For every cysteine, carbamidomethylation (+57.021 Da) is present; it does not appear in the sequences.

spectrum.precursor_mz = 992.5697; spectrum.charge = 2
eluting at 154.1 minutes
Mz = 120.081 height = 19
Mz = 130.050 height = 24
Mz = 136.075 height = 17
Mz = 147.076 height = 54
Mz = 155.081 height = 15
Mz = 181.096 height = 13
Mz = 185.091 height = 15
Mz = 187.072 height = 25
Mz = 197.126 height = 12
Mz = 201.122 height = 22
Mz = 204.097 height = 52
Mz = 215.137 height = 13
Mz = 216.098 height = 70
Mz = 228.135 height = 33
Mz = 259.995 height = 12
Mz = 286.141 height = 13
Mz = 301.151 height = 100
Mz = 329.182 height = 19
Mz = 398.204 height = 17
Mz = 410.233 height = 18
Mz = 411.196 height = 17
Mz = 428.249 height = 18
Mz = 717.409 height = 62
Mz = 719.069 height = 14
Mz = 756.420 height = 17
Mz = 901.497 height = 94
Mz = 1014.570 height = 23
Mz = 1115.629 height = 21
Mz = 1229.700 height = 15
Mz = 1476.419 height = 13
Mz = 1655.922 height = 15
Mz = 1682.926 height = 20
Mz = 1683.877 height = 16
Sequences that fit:
#1 SQISLNLLTLPSPSTTALK | 90%
Mods: none
Elemental formula: C88H154N22O29
Precursor mass error: -0.2 ppm
Cleavages seen: 6 of 18
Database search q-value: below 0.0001
Protein match: LacI-family transcriptional regulator (PMI2967, B4EZX8)
Species: Proteus mirabilis
Neutral mass: 1983.125 Da
Order not fixed by the main ion series: S1-Q2, S4-L7, T9-L10, P11-S12, P13-K19
Peak identities:
717.409,y7
901.497,y9
1115.629,y11
216.098,b2
329.182,b3
756.420,b7
398.204,b4-H2O
286.141,PST internal
428.249,ISLN internal

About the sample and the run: Species listed for the study: Candida albicans and Proteus mirabilis HI4320. Recorded for this sample: strain: HI4320; medium: KBM cell culture medium; treatment: none (unconditioned medium); time: 5 h. Digested with trypsin. The mass spectrometer was Q Exactive HF.